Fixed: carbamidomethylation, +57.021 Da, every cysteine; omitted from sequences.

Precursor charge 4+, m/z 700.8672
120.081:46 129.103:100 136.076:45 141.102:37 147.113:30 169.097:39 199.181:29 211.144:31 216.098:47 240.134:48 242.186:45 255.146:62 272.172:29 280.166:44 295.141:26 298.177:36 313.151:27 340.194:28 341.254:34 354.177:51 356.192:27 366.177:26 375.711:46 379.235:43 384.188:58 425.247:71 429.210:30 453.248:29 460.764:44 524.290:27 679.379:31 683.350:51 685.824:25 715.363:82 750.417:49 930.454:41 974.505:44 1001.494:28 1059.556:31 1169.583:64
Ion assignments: y(1)-H2O (129.103), y(7) (715.363), y(13) (1169.583), internal PGSAA (384.188), internal PAGGA (354.177), b(9) (750.417), internal AAP (240.134), internal GSA (216.098), b(3)-H2O (280.166), b(4)-H2O (379.235), y(10) (930.454), b(3) (298.177), b(2) (211.144), b(8) (679.379), y(1) (147.113), internal PAGGAV (453.248), y(11) (1001.494), internal APGS (313.151)
Assignment: [Delta:H(2)C(2)]-LASVPAGGAVAVSAAPGSAAPAAGSAPAAAEEK (35%) / none of these (65%)
Precursor neutral mass: 2799.440 Da

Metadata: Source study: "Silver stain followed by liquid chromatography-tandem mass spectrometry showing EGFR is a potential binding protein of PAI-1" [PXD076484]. The biological material was derived from Homo sapiens. Recorded for this sample: strain: Panc-1; material: pancreatic ductal adenocarcinoma cells; treatment: pull-down with bait Flag-PAI-1; extract: anti-Flag immunoprecipitate. Peptides were produced with trypsin as the protease. The peptide ions were fragmented by HCD; the mass spectrometer was Q Exactive Plus.